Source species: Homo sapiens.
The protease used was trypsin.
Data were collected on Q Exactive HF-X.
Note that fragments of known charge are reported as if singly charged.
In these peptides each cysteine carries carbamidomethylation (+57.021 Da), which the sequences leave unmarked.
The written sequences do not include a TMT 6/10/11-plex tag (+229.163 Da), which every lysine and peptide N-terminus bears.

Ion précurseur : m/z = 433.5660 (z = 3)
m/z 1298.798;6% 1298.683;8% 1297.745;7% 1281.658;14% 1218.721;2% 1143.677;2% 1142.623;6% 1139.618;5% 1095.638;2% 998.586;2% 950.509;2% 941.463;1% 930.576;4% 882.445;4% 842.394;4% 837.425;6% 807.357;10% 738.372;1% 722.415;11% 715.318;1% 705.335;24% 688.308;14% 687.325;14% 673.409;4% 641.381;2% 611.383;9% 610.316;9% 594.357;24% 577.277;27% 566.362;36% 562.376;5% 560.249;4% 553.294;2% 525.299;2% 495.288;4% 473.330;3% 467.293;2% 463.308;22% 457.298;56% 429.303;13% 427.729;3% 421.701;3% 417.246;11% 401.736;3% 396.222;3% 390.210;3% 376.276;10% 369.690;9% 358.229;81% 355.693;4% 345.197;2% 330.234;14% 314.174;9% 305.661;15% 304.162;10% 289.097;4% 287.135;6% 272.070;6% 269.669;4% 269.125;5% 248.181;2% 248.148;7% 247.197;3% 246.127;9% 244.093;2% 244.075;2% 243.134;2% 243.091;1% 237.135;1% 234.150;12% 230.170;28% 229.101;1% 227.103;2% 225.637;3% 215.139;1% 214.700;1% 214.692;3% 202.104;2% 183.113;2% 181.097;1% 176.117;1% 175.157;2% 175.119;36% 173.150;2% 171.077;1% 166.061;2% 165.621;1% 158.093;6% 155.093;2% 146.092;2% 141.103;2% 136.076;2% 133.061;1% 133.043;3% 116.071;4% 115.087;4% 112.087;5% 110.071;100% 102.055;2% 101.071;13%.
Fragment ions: y1 = 175.119; y2 = 304.162; y3 = 417.246; y4 = 577.277; y5 = 705.335; y6 = 842.394; y6 2+ = 421.701; y7 = 941.463; b1 = 358.229; b2 = 457.298; b3 = 594.357; b4 = 722.415; b5 = 882.445; y1-NH3 = 158.093; y2-NH3 = 287.135; y4-NH3 = 560.249; y5-H2O = 687.325; y5-NH3 = 688.308; a1 = 330.234; a2 = 429.303; a3 = 566.362; prec = 1298.683; int IE-CO = 215.139; int VH = 237.135; int IE = 243.134; int QC = 289.097; immonium Q = 101.071; immonium E = 102.055; immonium H = 110.071; immonium R-NH3 = 112.087; immonium C(cam) = 133.043; tag ion = 230.170
Sequence: QVHQCIER (prob. 0.99)
Modified residues: only the fixed ones
Mass error: -0.2 ppm
Cleavages seen: 7 of 7
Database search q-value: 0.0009
Species: Homo sapiens